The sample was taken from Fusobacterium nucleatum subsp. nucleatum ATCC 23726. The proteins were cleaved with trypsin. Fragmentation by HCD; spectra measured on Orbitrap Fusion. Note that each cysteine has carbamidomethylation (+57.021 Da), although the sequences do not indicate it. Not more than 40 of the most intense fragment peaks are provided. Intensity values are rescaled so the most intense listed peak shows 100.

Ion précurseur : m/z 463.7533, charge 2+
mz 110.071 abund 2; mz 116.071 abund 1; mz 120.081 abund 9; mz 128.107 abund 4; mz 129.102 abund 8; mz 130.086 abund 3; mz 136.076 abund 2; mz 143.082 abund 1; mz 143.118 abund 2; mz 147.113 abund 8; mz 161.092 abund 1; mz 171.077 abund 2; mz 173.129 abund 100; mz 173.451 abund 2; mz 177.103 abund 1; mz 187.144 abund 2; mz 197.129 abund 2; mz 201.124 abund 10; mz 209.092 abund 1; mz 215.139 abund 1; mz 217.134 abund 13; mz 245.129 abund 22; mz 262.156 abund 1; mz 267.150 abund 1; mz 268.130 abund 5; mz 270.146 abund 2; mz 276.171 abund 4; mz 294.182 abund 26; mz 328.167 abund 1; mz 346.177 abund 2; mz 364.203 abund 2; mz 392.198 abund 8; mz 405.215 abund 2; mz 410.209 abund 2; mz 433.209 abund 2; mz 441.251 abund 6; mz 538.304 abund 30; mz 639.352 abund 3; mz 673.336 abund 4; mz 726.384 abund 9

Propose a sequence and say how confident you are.
SLSTPFFK
Confidence: very high

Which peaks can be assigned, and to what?
120.08: immonium F, 129.10: y1-H2O, 130.09: y1-NH3, 147.11: y1, 173.13: a2, 201.12: b2, 217.13: internal PF-CO, 245.13: internal PF, 270.15: b3-H2O, 276.17: y2-H2O, 294.18: y2, 328.17: internal TPF-H2O, 346.18: internal TPF, 392.20: internal PFF, 433.21: internal STPF, 441.25: y3, 538.30: y4, 639.35: y5, 726.38: y6

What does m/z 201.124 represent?
The m/z 201.124 peak is b2, meaning the first 2 residues (SL), charge 1+.

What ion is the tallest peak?
m/z 173.129: a2, the first 2 residues (SL), charge 1+, minus CO.

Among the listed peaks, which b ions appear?
b2.